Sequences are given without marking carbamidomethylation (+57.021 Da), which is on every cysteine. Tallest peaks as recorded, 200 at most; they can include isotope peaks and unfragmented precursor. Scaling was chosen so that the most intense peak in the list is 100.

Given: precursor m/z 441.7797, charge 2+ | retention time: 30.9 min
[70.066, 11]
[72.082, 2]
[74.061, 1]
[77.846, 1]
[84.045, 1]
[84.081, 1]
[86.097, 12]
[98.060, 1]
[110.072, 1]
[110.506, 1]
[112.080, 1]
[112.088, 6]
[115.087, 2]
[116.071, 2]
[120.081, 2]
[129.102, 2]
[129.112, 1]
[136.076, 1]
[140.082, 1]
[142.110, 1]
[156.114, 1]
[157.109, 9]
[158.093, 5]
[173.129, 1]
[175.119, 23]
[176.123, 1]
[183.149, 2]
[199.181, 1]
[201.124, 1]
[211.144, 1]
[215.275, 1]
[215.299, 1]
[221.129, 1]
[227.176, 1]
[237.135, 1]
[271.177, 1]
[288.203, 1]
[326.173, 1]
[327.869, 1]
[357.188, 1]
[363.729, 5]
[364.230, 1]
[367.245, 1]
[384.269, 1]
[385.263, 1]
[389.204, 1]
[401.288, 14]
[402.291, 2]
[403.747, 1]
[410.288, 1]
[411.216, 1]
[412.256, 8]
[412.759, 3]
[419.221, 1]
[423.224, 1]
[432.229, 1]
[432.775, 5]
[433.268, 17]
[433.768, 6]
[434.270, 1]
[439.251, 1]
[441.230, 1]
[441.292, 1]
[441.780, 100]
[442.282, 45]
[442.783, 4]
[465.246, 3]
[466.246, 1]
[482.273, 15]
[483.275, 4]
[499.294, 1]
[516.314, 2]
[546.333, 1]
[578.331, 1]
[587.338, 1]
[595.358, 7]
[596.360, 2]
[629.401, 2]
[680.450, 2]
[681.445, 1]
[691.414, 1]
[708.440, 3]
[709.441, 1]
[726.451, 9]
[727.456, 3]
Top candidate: RPIDLLR
Certainty: secure, 99%
Other candidates: none in contention
Mods: none
Calculated monoisotopic mass: 881.5447 Da
Error: +0.2 ppm
Intensity explained: 89%
Backbone bonds with an ion: 6 of 6
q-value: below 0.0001
Fragment matches:
175.119,y1
288.203,y2
401.288,y3
516.314,y4
629.401,y5
726.451,y6
363.729,y6++
367.245,b3
482.273,b4
595.358,b5
708.440,b6
157.109,y1-H2O
158.093,y1-NH3
271.177,y2-NH3
237.135,b2-NH3
465.246,b4-NH3
578.331,b5-NH3
691.414,b6-NH3
129.112,a1
680.450,a6
432.775,precursor-H2O++
433.268,precursor-NH3++
441.780,precursor++
183.149,PI-CO internal
199.181,LL-CO internal
211.144,PI internal
227.176,LL internal
326.173,PID internal
70.066,P immonium
86.097,L/I immonium
112.088,R-NH3 immonium
176.123,y1 iso1
364.230,y6++ iso1
402.291,y3 iso1
433.768,precursor-NH3++ iso1
434.270,precursor-NH3++ iso2
442.282,precursor++ iso1
442.783,precursor++ iso2
466.246,b4-NH3 iso1
483.275,b4 iso1
596.360,b5 iso1
709.441,b6 iso1
727.456,y6 iso1

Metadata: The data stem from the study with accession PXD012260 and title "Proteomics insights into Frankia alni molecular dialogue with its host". The biological material was derived from Frankia alni ACN14a. Recorded for this sample: strain: ACN14a. Protease for the digest: trypsin. Instrument = Q Exactive.